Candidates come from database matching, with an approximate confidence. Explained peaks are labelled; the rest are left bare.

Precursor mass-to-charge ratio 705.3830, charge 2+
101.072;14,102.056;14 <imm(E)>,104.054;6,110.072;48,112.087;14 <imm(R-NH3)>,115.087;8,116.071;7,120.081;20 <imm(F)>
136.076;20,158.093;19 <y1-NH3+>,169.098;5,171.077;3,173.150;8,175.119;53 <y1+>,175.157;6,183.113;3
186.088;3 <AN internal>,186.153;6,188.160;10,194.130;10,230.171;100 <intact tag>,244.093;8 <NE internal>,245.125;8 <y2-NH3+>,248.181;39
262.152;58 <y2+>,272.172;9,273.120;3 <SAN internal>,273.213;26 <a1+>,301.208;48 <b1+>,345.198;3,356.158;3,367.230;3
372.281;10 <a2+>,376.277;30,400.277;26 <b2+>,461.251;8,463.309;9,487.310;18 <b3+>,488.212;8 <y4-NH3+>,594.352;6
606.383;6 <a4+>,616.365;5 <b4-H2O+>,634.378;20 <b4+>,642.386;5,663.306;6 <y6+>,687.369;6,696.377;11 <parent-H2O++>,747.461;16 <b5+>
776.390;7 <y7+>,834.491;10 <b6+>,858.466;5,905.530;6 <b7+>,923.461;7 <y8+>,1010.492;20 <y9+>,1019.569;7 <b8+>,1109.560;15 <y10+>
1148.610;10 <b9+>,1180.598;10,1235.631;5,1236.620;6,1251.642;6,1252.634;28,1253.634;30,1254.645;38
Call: (+229.16)-AVSFLSANESR
Posterior probability: 99%
Could also be: none found
Modified residues: a TMT 6/10/11-plex tag on the N-terminus
Formula: C58[13C]4H101N16[15N]O20
Explained intensity: 59%
Bonds covered: 10 of 10
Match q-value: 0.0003
Protein: Inner nuclear membrane protein Man1 (LEMD3, A0A669CIR3)
Residues: 653-663
Neutral mass: 1408.751 Da
Order not shown by the fragments: none

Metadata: The origin of the sample is Oreochromis niloticus niloticus. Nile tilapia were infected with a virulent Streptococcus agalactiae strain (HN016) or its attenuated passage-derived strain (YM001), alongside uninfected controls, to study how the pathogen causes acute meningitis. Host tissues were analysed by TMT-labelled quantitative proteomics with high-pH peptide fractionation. Tissue lysis in urea/SDS, reduction, alkylation, trypsin digestion, TMT labelling, pooling, high-pH reversed-phase fractionation, then nanoLC C18 with Q Exactive MS/MS (m/z 350-1300). Experimental condition: fraction: 5. The sample was digested using trypsin. Acquisition details: instrument Q Exactive, fragmentation HCD.